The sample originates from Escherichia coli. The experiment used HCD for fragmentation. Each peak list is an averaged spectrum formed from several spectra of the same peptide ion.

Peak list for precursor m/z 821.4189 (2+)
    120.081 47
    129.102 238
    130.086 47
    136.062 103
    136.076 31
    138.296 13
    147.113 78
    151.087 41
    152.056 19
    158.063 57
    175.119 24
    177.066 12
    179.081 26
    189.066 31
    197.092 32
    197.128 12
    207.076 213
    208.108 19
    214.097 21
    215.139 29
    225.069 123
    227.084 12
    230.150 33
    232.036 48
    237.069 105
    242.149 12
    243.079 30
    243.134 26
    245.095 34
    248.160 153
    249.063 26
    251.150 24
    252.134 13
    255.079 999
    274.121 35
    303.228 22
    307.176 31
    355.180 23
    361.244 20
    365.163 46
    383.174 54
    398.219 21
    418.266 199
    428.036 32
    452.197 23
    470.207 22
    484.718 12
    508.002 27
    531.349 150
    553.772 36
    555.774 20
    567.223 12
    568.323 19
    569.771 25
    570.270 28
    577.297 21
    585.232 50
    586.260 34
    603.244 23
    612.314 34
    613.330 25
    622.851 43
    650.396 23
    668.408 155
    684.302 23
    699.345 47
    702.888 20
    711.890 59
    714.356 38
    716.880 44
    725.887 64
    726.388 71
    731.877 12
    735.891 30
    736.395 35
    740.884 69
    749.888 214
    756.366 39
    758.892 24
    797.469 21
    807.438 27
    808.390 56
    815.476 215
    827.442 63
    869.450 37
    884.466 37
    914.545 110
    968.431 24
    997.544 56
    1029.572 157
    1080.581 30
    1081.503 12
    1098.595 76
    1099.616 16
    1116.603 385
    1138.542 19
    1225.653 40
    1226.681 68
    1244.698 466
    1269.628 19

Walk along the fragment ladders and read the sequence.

Converting the precursor at m/z 821.4189 (2+) to neutral mass gives 1640.823 Da.

The y ions, taken from the C-terminus, build up from water plus a proton (19.018):
y1 147.113: +128.095 = K
y2 248.160: +101.047 = T
y3 361.244: +113.084 = L/I
y4 418.266: +57.022 = G
y5 531.349: +113.083 = L/I
y6 668.408: +137.059 = H
y7 815.476: +147.068 = F
y8 914.545: +99.069 = V
y9 1029.572: +115.027 = D
y10 1116.603: +87.031 = S
y11 1244.698: +128.095 = K
Between the last y ion and the whole peptide (MH+): 397.13 = residues not identified by this step

Combined: [gap 397.13]KSDVFHLGLTK. These steps give only the mass of each gap. Leu and Ile weigh the same, so both are written L.

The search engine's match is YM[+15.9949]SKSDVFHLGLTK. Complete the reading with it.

The gap of 397.13 is YM[+15.9949]S, calculated 397.131.
Calculated mass 1640.823 Da; observed 1640.823 Da.

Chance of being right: 0.99
Annotated peaks:
* 147.11 = y_1 +K
* 248.16 = y_2 +T
* 361.24 = y_3 +L
* 418.27 = y_4 +G
* 531.35 = y_5 +L
* 668.41 = y_6 +H
* 815.48 = y_7 +F
* 914.55 = y_8 +V
* 1029.57 = y_9 +D
* 1116.60 = y_10 +S
* 1244.70 = y_11 +K
* 622.85 = y_11^2
* 129.10 = y_1-H2O
* 130.09 = y_1-NH3
* 230.15 = y_2-H2O
* 650.40 = y_6-H2O
* 797.47 = y_7-H2O
* 1098.60 = y_10-H2O
* 1226.68 = y_11-H2O
* 398.22 = internal FHL
* 120.08 = imm. F
* 136.08 = imm. Y
* 1099.62 = y_10-H2O 13C